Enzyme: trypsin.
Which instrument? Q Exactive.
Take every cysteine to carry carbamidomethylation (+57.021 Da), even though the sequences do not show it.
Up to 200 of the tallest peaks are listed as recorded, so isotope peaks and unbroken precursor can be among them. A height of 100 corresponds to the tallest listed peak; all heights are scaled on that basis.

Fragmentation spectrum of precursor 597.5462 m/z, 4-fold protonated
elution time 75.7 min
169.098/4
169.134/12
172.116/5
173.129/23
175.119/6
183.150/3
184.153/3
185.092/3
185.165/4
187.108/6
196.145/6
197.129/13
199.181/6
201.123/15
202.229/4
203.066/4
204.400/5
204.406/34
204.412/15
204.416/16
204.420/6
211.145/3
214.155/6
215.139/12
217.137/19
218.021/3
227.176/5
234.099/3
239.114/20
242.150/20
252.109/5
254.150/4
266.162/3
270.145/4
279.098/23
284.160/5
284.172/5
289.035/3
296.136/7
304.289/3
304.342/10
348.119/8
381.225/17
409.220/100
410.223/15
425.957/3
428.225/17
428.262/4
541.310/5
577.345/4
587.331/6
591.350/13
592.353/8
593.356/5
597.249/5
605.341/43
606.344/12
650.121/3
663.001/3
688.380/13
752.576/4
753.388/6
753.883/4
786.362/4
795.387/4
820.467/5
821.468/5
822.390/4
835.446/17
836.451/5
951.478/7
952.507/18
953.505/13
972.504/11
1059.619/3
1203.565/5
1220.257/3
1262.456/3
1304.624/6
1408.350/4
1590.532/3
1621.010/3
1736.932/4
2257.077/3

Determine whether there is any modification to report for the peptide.
No, nothing to report.

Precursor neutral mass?
M = (m/z − 1.00728) × 4 = 2386.156 Da.

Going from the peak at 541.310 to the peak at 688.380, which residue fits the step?
Observed difference: 147.070. Matching residue: phenylalanine (F). Residue mass: 147.068.

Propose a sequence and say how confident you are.
HTGLPVYDSITACHFFISGHK
Reliability: 99%

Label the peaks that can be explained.
239.114	b2
266.162	y2-H2O
284.172	y2
296.136	b3
381.225	a4
409.220	b4
410.223	b4 iso1
428.225	y4
541.310	y5
577.345	a6
587.331	b6-H2O
605.341	b6
606.344	b6 iso1
688.380	y6
835.446	y7
836.451	y7 iso1
972.504	y8
1203.565	y10
1304.624	y11

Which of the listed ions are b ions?
b2, b3, b4 and b6.

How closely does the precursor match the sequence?
Error +1.2 ppm vs. calculated m/z 597.5455.